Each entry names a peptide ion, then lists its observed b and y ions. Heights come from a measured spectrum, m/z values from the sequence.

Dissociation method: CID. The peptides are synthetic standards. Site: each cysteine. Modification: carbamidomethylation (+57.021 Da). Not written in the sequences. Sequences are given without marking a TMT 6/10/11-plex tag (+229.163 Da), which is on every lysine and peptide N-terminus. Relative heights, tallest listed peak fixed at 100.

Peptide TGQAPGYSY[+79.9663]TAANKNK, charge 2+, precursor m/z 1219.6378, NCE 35
376.276,6 (y_1)
388.239,8 (b_2)
490.319,11 (y_2)
516.298,70 (b_3)
587.335,100 (b_4)
684.388,4 (b_5)
741.409,13 (b_6)
767.905,2 (y_9++)
847.577,27 (y_3)
849.437,6 (y_10++)
877.948,52 (y_11++)
904.473,31 (b_7)
926.474,35 (y_12++)
961.620,44 (y_4)
974.982,10 (b_14++)
991.505,23 (b_8)
1032.004,33 (b_15++)
1032.657,40 (y_5)
1054.533,25 (y_15++)
1103.694,32 (y_6)
1204.741,15 (y_7)
1234.534,2 (b_9)
1335.582,5 (b_10)
1406.619,16 (b_11)
1447.771,6 (y_8)
1477.656,15 (b_12)
1534.803,17 (y_9)
1591.699,11 (b_13)
1697.866,9 (y_10)
1754.888,40 (y_11)
1851.941,99 (y_12)
1922.978,12 (y_13)
1948.957,3 (b_14)

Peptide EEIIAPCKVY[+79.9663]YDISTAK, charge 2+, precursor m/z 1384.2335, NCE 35
447.313,7 (y_2)
488.255,44 (b_2)
548.361,9 (y_3)
601.339,56 (b_3)
635.393,20 (y_4)
700.405,2 (b_8++)
714.424,82 (b_4)
748.477,55 (y_5)
749.939,14 (b_9++)
785.461,100 (b_5)
863.504,17 (y_6)
871.454,5 (b_10++)
882.513,6 (b_6)
943.480,23 (y_11++)
952.985,6 (b_11++)
992.007,25 (y_12++)
1010.499,12 (b_12++)
1026.567,18 (y_7)
1027.525,30 (y_13++)
1042.544,13 (b_7)
1067.041,13 (b_13++)
1084.067,16 (y_14++)
1110.557,5 (b_14++)
1140.609,22 (y_15++)
1161.081,11 (b_15++)
1196.599,23 (b_16++)
1205.131,15 (y_16++)
1269.597,29 (y_8)
1368.665,6 (y_9)
1399.802,14 (b_8)
1498.870,26 (b_9)
1725.923,9 (y_10)
1741.900,5 (b_10)
1885.953,30 (y_11)
1904.963,4 (b_11)
1983.006,70 (y_12)

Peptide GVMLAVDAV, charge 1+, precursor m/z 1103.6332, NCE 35
386.260,5 (b_2)
517.301,15 (b_3)
630.385,24 (b_4)
701.422,44 (b_5)
800.490,44 (b_6)
817.449,1 (y_8)
915.517,100 (b_7)
986.554,53 (b_8)

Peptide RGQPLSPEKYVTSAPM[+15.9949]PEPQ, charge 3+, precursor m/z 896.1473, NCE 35
391.248,1 (b_5++)
470.225,6 (y_4)
571.351,2 (b_3)
714.313,5 (y_6)
726.440,2 (b_9++)
781.488,2 (b_5)
785.350,2 (y_7)
807.972,3 (b_10++)
857.506,7 (b_11++)
868.520,11 (b_6)
872.382,1 (y_8)
908.030,1 (b_12++)
951.546,7 (b_13++)
965.573,1 (b_7)
973.430,7 (y_9)
987.065,37 (b_14++)
1035.591,2 (b_15++)
1058.545,1 (y_17++)
1094.616,1 (b_8)
1109.109,58 (b_16++)
1157.635,2 (b_17++)
1222.156,100 (b_18++)

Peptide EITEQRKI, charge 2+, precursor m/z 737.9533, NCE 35
359.213,37 (b_1)
387.263,8 (y_4++)
451.785,4 (y_5++)
472.297,32 (b_2)
489.360,33 (y_2)
493.777,31 (b_6++)
502.309,35 (y_6++)
558.851,76 (y_7++)
573.345,30 (b_3)
645.461,19 (y_3)
672.406,100 (b_7++)
702.387,88 (b_4)
773.519,96 (y_4)
830.446,3 (b_5)
902.562,13 (y_5)
986.547,36 (b_6)
1003.610,25 (y_6)
1116.694,31 (y_7)

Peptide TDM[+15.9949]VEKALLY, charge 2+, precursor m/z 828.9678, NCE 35
331.218,3 (b_1)
418.776,2 (y_5++)
446.245,38 (b_2)
589.828,12 (b_6++)
593.280,30 (b_3)
625.347,33 (b_7++)
663.862,1 (y_9++)
681.889,97 (b_8++)
692.349,12 (b_4)
738.431,100 (b_9++)
821.391,3 (b_5)
836.544,12 (y_5)
965.587,8 (y_6)
1064.655,5 (y_7)
1211.691,15 (y_8)
1326.718,2 (y_9)

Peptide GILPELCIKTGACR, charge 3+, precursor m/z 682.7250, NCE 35
287.192,12 (b_1)
335.150,2 (y_2)
400.276,27 (b_2)
406.187,1 (y_3)
461.261,6 (y_6++)
463.208,10 (y_4)
513.360,48 (b_3)
517.803,11 (y_7++)
564.256,13 (y_5)
597.818,12 (y_8++)
610.413,2 (b_4)
654.360,100 (y_9++)
718.881,4 (y_10++)
739.455,51 (b_5)
741.960,48 (b_9++)
767.408,67 (y_11++)
792.483,20 (b_10++)
820.994,6 (b_11++)
823.950,42 (y_12++)
852.539,13 (b_6)
856.513,19 (b_12++)
880.492,3 (y_13++)
921.514,11 (y_6)
936.528,37 (b_13++)
1012.570,4 (b_7)
1034.598,7 (y_7)
1125.654,2 (b_8)
1194.628,5 (y_8)
1533.808,4 (y_11)

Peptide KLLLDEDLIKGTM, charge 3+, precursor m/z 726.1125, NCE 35
294.218,5 (b_1++)
350.760,12 (b_2++)
407.302,20 (b_3++)
463.844,10 (b_4++)
521.357,71 (b_5++)
585.879,13 (b_6++)
587.428,4 (b_1)
625.829,1 (y_9++)
643.392,100 (b_7++)
665.385,34 (y_4)
682.371,10 (y_10++)
700.512,58 (b_2)
738.913,1 (y_11++)
756.476,25 (b_9++)
778.469,20 (y_5)
813.596,3 (b_3)
891.553,21 (y_6)
926.680,3 (b_4)
935.105,6 (b_10++)
963.616,3 (b_11++)
1006.580,9 (y_7)
1014.140,1 (b_12++)
1041.707,3 (b_5)
1135.623,19 (y_8)
1170.750,1 (b_6)
1250.650,6 (y_9)
1285.777,3 (b_7)
1363.734,3 (y_10)
1398.861,2 (b_8)
1511.945,2 (b_9)

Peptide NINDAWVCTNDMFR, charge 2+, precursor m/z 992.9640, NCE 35
322.187,1 (y_2)
344.213,15 (b_1)
453.228,30 (y_3)
457.297,10 (b_2)
568.255,4 (y_4)
571.340,12 (b_3)
614.766,5 (y_9++)
682.298,5 (y_5)
686.367,100 (b_4)
757.404,22 (b_5)
783.345,13 (y_6)
821.361,2 (y_13++)
943.484,72 (b_6)
1042.444,53 (y_8)
1202.583,5 (b_8)
1228.524,19 (y_9)
1299.561,88 (y_10)
1303.630,4 (b_9)
1414.588,11 (y_11)
1417.673,2 (b_10)
1528.631,12 (y_12)
1532.700,22 (b_11)
1641.715,8 (y_13)
1663.741,3 (b_12)
1810.809,7 (b_13)

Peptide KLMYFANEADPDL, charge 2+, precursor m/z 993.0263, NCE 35
344.182,2 (y_3)
587.428,2 (b_1)
606.864,3 (b_6++)
663.886,4 (b_7++)
700.512,1 (b_2)
728.407,9 (b_8++)
763.926,6 (b_9++)
821.439,100 (b_10++)
831.553,3 (b_3)
844.368,2 (y_8)
869.966,3 (b_11++)
927.479,24 (b_12++)
1141.684,1 (b_5)
1212.722,2 (b_6)
1326.764,1 (b_7)
1526.844,2 (b_9)
1641.871,4 (b_10)

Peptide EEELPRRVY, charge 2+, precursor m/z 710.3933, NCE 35
281.150,1 (y_2)
345.706,3 (y_5++)
359.213,27 (b_1)
402.248,10 (y_6++)
437.251,25 (y_3)
466.769,8 (y_7++)
488.255,42 (b_2)
492.272,11 (b_6++)
531.291,35 (y_8++)
570.322,100 (b_7++)
593.352,3 (y_4)
617.298,91 (b_3)
619.856,68 (b_8++)
690.405,22 (y_5)
730.382,37 (b_4)
803.489,61 (y_6)
827.435,3 (b_5)
932.531,27 (y_7)
983.536,21 (b_6)
1061.574,18 (y_8)

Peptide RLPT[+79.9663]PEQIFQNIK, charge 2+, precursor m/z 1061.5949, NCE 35
376.276,7 (y_1)
386.271,6 (b_1)
489.360,4 (y_2)
499.355,10 (b_2)
596.408,1 (b_3)
603.403,4 (y_3)
731.461,4 (y_4)
760.397,1 (b_10++)
777.422,6 (b_4)
817.419,2 (b_11++)
873.961,20 (b_12++)
874.475,3 (b_5)
878.530,6 (y_5)
991.614,14 (y_6)
1003.518,77 (b_6)
1119.672,12 (y_7)
1131.576,4 (b_7)
1244.660,2 (b_8)
1345.768,100 (y_9)
1391.729,2 (b_9)
1519.787,1 (b_10)
1526.782,5 (y_10)
1623.834,10 (y_11)
1633.830,1 (b_11)
1736.919,2 (y_12)
1746.914,3 (b_12)

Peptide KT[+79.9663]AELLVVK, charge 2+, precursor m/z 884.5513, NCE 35
376.276,42 (y_1)
475.344,34 (y_2)
541.307,2 (b_5++)
574.413,26 (y_3)
587.428,22 (b_1)
597.849,10 (b_6++)
647.383,11 (b_7++)
687.497,19 (y_4)
696.917,11 (b_8++)
768.442,32 (b_2)
800.581,30 (y_5)
839.479,7 (b_3)
929.623,18 (y_6)
968.522,18 (b_4)
1000.660,100 (y_7)
1081.606,13 (b_5)
1181.674,4 (y_8)
1194.690,15 (b_6)
1293.758,17 (b_7)
1392.827,22 (b_8)